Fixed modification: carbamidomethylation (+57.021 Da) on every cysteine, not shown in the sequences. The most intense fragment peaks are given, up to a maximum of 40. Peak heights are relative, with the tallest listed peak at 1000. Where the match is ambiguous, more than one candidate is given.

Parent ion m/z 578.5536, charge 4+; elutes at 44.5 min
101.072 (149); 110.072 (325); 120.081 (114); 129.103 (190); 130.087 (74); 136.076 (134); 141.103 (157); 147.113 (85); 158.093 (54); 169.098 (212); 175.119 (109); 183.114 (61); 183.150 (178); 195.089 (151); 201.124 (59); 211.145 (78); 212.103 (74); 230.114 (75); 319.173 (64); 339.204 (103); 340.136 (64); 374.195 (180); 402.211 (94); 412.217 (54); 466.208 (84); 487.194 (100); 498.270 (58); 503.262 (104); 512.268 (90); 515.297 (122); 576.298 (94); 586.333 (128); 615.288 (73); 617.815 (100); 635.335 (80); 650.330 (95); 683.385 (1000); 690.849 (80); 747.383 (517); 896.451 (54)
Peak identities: immonium Q 101.072; immonium H 110.072; immonium Y 136.076; internal PA-CO 141.103; y1-NH3 158.093; internal PA 169.098; y1 175.119; internal PI-CO 183.150; b2 195.089; internal PI 211.145; internal QT-H2O 212.103; internal QT 230.114; y3 319.173; internal PIQ 339.204; y7 2+ 374.195; y4-CH4SO 402.211; y4 466.208; b4 487.194; b9-H2O 2+ 503.262; b9 2+ 512.268; y5-CH4SO 515.297; b10 2+ 576.298; y6-CH4SO 586.333; b5 615.288; b11-H2O 2+ 617.815; y6 650.330; y7-CH4SO 683.385; b12 2+ 690.849; y7 747.383
Shortlist:
* HGYEKPTPIQTQAIPAIM[+15.9949]SGR [99%]
PTMs: oxidation on M18 | Chemical formula: C101H163N29O31S | Calculated mass: 2310.1791 Da | Bond coverage: 11 of 20 | Protein match: Probable ATP-dependent RNA helicase DDX46 (DDX46, Q7L014) | Precursor neutral mass: 2310.185 Da | Residues the ladder does not order: H1-G2, Y3-E4, P6-I9, T11-Q12, A13-I14, A16-I17, S19-G20

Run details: The sample was prepared from Homo sapiens. The sample was digested using trypsin. Spectra were acquired by HCD fragmentation.